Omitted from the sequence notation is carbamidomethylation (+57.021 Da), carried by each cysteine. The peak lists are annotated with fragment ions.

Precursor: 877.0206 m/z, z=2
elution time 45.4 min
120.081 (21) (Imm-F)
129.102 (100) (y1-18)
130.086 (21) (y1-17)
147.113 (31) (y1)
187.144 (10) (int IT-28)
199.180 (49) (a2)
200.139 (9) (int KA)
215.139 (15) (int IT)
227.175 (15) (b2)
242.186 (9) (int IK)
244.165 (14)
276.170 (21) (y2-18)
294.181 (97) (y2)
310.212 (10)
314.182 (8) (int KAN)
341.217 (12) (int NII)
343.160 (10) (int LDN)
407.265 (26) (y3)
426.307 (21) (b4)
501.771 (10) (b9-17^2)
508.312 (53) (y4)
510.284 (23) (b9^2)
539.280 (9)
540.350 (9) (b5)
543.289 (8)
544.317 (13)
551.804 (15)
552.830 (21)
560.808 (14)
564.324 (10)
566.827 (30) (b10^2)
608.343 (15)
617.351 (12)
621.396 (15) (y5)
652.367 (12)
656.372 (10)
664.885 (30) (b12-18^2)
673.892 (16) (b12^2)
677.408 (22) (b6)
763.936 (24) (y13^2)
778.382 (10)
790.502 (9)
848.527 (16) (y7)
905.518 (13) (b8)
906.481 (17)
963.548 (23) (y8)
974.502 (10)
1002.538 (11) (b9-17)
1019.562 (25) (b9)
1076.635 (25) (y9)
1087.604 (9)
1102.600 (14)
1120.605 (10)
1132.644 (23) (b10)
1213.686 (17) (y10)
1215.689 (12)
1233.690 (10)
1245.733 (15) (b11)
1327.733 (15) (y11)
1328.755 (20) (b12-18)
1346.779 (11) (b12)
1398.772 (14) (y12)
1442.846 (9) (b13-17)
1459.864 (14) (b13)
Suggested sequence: IIKANHLDNIITIFK, 0.99
Elemental formula: C82H137N21O21 | Monoisotopic mass: 1752.0298 Da | Precursor mass error: -1.8 ppm | Protein match: Protein arginine N-methyltransferase 8 (PRMT8, Q9NR22) | Residues: 152-166 | Organism: Homo sapiens | Residues whose order the peaks leave open: none

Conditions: organism=Homo sapiens. enzyme=trypsin. Ion dissociation was performed by HCD.